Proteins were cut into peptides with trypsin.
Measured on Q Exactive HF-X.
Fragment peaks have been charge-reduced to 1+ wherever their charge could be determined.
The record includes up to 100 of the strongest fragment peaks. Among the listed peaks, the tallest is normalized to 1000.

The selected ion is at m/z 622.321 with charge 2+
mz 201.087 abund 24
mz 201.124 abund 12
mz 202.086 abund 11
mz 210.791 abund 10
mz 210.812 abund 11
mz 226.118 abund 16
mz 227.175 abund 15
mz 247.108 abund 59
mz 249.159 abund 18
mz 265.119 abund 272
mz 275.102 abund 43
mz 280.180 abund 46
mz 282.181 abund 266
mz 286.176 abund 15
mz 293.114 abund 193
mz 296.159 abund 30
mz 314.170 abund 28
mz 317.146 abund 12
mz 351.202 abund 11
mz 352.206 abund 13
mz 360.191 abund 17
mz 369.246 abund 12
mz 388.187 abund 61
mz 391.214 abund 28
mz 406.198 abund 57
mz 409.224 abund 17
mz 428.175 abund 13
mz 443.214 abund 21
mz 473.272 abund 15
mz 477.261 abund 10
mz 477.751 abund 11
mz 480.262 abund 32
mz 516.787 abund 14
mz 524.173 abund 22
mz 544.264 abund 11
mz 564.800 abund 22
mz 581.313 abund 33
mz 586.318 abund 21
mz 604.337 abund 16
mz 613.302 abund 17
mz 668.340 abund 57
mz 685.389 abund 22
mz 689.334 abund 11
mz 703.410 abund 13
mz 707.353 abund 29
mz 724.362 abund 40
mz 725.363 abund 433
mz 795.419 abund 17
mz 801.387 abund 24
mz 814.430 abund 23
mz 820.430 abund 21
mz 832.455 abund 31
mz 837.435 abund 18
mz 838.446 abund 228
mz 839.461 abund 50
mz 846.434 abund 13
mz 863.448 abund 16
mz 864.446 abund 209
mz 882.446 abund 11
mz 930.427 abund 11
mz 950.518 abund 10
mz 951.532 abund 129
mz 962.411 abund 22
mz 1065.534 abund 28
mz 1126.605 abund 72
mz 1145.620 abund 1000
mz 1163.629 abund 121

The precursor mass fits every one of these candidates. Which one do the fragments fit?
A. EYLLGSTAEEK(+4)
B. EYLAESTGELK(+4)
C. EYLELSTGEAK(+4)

A, sequence EYLLGSTAEEK(+4).

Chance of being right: 0.99
Labelled peaks:
280.180,y2
409.224,y3
480.262,y4
581.313,y5
668.340,y6
725.363,y7
838.446,y8
951.532,y9
293.114,b2
406.198,b3
391.214,y3-H2O
707.353,y7-H2O
820.430,y8-H2O
275.102,b2-H2O
388.187,b3-H2O
265.119,a2
317.146,internal-GSTA